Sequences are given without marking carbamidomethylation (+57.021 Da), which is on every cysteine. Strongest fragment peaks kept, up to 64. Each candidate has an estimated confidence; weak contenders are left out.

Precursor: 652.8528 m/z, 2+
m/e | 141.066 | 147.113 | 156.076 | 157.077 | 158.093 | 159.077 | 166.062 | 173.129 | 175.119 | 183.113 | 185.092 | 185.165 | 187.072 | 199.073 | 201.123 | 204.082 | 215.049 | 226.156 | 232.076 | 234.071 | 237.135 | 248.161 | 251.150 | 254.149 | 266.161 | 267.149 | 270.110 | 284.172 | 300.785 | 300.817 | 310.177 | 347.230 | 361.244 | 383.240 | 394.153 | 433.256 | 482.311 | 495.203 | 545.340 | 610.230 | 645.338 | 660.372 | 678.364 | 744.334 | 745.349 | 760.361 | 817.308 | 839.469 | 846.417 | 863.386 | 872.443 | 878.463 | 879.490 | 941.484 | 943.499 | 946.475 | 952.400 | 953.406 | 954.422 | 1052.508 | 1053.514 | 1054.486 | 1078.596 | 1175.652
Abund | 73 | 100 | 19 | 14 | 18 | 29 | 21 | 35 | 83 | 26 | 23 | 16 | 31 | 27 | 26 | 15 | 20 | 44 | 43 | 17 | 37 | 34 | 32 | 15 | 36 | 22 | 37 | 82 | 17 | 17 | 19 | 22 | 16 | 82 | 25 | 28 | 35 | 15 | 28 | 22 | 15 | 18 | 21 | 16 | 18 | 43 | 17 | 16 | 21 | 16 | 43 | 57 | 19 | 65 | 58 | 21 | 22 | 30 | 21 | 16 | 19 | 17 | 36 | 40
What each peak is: 175.119: y1 +R, 545.340: y5, 660.372: y6 +D, 872.443: y8 +PD, 433.256: b3 +YLR, 645.338: b5 +PD, 760.361: b6 +D, 946.475: b8 +VS, 158.093: y1-NH3
Hits:
  YLRPDDVSLAR (99%)
Formula: C57H93N17O18
Precursor error: +2.0 ppm
Backbone bonds with an ion: 5 of 10
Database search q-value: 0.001
Protein: Importin 4 (Predicted), isoform CRA_b (Ipo4, A6KH24)
Observed mass: 1303.691 Da
Likely interfering peptide: KPSISITTESLK (2+, m/z 652.38): 147.113: y1, 226.156: b2, 347.230: y3, 678.364: y6, 1078.596: y10, 1175.652: y11

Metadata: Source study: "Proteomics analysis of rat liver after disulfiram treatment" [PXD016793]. Sample from Rattus norvegicus. Sample details: strain: Sprague-Dawley; material: liver; treatment: disulfiram; dose: 100 mg/kg body weight; medium: standard diet; time: 12 weeks. Digestion: trypsin. The peptide ions were fragmented by HCD; the mass spectrometer was Q Exactive.